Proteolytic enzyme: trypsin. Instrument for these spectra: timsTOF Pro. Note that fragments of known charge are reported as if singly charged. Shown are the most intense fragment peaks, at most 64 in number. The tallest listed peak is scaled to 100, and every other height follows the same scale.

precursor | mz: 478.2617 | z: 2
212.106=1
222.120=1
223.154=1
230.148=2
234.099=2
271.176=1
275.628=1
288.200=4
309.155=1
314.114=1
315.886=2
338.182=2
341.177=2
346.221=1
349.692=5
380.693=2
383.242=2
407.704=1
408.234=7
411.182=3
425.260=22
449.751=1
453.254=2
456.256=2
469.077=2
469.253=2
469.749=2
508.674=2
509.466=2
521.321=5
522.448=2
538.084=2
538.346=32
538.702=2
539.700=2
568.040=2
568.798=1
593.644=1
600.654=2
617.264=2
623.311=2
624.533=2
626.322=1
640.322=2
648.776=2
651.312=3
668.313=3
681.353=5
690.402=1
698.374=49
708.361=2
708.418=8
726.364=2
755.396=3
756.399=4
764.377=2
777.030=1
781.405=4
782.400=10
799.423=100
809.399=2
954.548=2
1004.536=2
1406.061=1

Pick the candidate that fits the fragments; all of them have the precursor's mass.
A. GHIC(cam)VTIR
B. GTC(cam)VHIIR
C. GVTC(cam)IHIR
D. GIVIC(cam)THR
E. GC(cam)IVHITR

Candidate C, GVTC(cam)IHIR. For the b and y ions, the match counts are 4 for A, 5 for B, 9 for C, 2 for D and 2 for E.

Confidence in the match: 0.99
Identified fragments:
* 288.200 = y2+ +IR
* 425.260 = y3+ +H
* 538.346 = y4+ +I
* 698.374 = y5+ +C(cam)
* 349.692 = y5++
* 799.423 = y6+ +T
* 449.751 = y7++ +V
* 668.313 = b6+
* 781.405 = b7+ +I
* 271.176 = y2-NH3+
* 408.234 = y3-NH3+
* 521.321 = y4-NH3+
* 681.353 = y5-NH3+
* 341.177 = y5-NH3++
* 782.400 = y6-NH3+
* 230.148 = a3+
* 640.322 = a6+
* 469.253 = p-H2O++
* 469.749 = p-NH3++
* 411.182 = int(C(cam)IH)